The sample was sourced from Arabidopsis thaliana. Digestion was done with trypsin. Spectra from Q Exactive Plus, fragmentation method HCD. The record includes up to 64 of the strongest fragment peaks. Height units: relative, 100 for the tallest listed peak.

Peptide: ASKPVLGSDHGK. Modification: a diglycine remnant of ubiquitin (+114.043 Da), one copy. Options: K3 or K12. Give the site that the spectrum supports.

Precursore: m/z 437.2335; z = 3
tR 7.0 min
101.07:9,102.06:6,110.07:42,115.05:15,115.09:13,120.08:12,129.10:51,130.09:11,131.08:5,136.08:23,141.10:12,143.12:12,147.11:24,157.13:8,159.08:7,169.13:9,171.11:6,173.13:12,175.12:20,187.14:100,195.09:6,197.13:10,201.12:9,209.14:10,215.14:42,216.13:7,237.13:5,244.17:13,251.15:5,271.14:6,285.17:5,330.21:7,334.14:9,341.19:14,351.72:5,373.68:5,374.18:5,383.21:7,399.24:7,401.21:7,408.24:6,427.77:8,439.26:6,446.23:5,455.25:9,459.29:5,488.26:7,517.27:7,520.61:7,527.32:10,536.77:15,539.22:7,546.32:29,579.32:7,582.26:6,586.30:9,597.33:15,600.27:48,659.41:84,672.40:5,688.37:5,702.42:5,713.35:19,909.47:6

It is K3, and not K12, that fits y1 at 147.11, y6 at 600.27 and y7 at 713.35. Site = K3; peptide = ASK(gg)PVLGSDHGK.

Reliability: high
Assigned peaks: 110.07 (imm. H) | 129.10 (y1-H2O) | 130.09 (y1-NH3) | 131.08 (a2) | 147.11 (y1) | 159.08 (b2) | 341.19 (y3) | 383.21 (b3-H2O) | 401.21 (b3) | 439.26 (int(K(gg)PV)) | 446.23 (y9-H2O^2) | 579.32 (b5-H2O) | 582.26 (y6-H2O) | 597.33 (b5) | 600.27 (y6) | 713.35 (y7) | 909.47 (y9)